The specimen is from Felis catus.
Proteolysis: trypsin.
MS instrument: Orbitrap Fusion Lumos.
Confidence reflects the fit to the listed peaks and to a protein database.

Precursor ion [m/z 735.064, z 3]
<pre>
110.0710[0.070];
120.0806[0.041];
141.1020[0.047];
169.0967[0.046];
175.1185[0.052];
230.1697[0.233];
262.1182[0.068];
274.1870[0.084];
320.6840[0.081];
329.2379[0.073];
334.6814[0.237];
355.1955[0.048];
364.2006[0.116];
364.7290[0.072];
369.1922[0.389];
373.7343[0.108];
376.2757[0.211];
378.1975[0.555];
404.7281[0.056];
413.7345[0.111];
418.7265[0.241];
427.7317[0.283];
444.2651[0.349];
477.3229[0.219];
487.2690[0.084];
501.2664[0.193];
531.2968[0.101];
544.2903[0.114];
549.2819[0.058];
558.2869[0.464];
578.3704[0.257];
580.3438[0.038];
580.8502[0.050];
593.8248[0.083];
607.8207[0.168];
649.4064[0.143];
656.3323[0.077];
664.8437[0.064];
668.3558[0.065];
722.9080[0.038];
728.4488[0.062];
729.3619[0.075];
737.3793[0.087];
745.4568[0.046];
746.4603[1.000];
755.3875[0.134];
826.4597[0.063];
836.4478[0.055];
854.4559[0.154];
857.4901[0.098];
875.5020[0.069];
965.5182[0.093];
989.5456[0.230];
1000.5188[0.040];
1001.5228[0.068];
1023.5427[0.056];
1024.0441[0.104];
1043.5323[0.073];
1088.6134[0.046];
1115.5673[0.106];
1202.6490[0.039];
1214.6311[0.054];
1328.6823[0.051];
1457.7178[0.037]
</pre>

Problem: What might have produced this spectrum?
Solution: [+229.1629]-VN[+0.9840]SHSVFNVNEPATTK[+229.1629] 0.99

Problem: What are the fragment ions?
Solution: H immonium 110.0710; F immonium 120.0806; internal PA-CO 141.1020; internal PA 169.0967; intact tag 230.1697; internal FN 262.1182; b1 329.2379; b4++ 334.6814; y5-H2O++ 364.7290; b5-H2O++ 369.1922; y5++ 373.7343; y1 376.2757; b5++ 378.1975; b6-H2O++ 418.7265; b6++ 427.7317; b2 444.2651; y2 477.3229; b7++ 501.2664; b3 531.2968; b8-H2O++ 549.2819; b8++ 558.2869; y3 578.3704; b9++ 607.8207; y4 649.4064; b10-NH3++ 656.3323; b10++ 664.8437; b4 668.3558; y5-H2O 728.4488; b11++ 729.3619; b5-H2O 737.3793; y5 746.4603; b5 755.3875; a6 826.4597; b6-H2O 836.4478; b6 854.4559; y6-H2O 857.4901; y6 875.5020; y7 989.5456; b7 1001.5228; y8 1088.6134; b8 1115.5673; y9 1202.6490; b9 1214.6311; b10 1328.6823; b11 1457.7178

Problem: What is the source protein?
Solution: Dihydroxyacetone phosphate acyltransferase (GNPAT, A0ABI7XL19), residues 646 to 661.

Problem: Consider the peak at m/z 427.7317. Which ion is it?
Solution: m/z 427.7317 corresponds to b6++, i.e. the first 6 residues (VNSHSV), charge 2+.